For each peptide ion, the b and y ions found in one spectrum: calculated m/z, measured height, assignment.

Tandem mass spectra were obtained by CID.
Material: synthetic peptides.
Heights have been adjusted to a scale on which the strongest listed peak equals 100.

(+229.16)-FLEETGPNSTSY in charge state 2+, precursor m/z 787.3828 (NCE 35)
748.408;100 [b(4)],
849.456;100 [b(5)],
725.310;80 [y(7)],
906.477;65 [b(6)],
1305.652;65 [b(10)],
826.358;55 [y(8)],
1204.605;55 [b(9)],
619.365;45 [b(3)],
1117.573;45 [b(8)],
668.289;35 [y(6)],
955.400;30 [y(9)],
490.323;25 [b(2)],
269.113;20 [y(2)],
370.161;20 [y(3)],
1084.443;20 [y(10)],
1003.530;15 [b(7)],
377.239;10 [b(1)],
457.193;10 [y(4)],
1197.527;10 [y(11)],
1392.684;5 [b(11)]

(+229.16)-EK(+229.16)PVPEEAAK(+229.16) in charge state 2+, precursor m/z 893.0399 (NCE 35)
873.488;100 [y(6)],
713.937;96 [y(9)^2+],
1069.609;78 [y(8)],
716.471;69 [b(2)],
912.592;49 [b(4)],
518.350;32 [y(3)],
376.276;27 [y(1)],
813.523;22 [b(3)],
1267.730;22 [b(7)],
1409.804;22 [b(9)],
1138.687;18 [b(6)],
359.213;15 [b(1)],
535.308;15 [y(8)^2+],
447.313;14 [y(2)],
647.393;14 [y(4)],
705.406;10 [b(9)^2+],
1338.767;10 [b(8)],
1426.867;9 [y(9)],
634.369;4 [b(7)^2+],
972.556;4 [y(7)],
669.887;3 [b(8)^2+],
569.847;1 [b(6)^2+],
776.435;1 [y(5)]

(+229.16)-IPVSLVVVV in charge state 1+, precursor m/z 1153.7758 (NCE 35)
1036.697;100 [b(8)],
937.628;92 [b(7)],
838.560;67 [b(6)],
739.492;25 [b(5)],
811.529;13 [y(8)],
626.407;8 [b(4)],
343.254;7 [b(1)],
539.375;5 [b(3)]

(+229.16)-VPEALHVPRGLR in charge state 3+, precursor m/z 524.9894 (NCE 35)
509.817;100 [y(9)^2+],
622.865;85 [y(11)^2+],
438.761;52 [b(6)^2+],
488.295;49 [b(7)^2+],
739.455;35 [b(5)],
329.239;29 [b(1)],
555.334;28 [b(3)],
699.925;22 [b(11)^2+],
598.378;20 [y(5)],
626.371;12 [b(4)],
574.338;11 [y(10)^2+],
426.291;8 [b(2)],
614.872;8 [b(9)^2+],
175.119;7 [y(1)],
299.693;7 [y(5)^2+],
417.756;7 [y(7)^2+],
474.299;6 [y(8)^2+],
643.383;6 [b(10)^2+],
349.227;5 [y(6)^2+],
536.821;5 [b(8)^2+],
697.447;5 [y(6)],
345.224;4 [y(3)],
501.326;4 [y(4)],
876.514;3 [b(6)],
834.506;2 [y(7)],
975.582;2 [b(7)]

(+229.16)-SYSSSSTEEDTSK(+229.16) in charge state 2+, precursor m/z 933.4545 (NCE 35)
564.355;100 [y(3)],
1302.553;95 [b(10)],
808.425;28 [y(5)],
679.382;25 [y(4)],
1058.484;23 [b(8)],
1125.547;23 [y(8)],
1187.526;21 [b(9)],
1386.643;20 [y(11)],
741.362;18 [b(5)],
1212.579;18 [y(9)],
567.298;16 [b(3)],
1038.515;16 [y(7)],
1299.611;16 [y(10)],
376.276;14 [y(1)],
480.266;14 [b(2)],
654.330;14 [b(4)],
463.308;13 [y(2)],
828.394;12 [b(6)],
1549.707;10 [y(12)],
317.202;9 [b(1)],
1403.601;7 [b(11)],
1490.633;6 [b(12)],
563.277;4 [y(8)^2+],
937.468;1 [y(6)]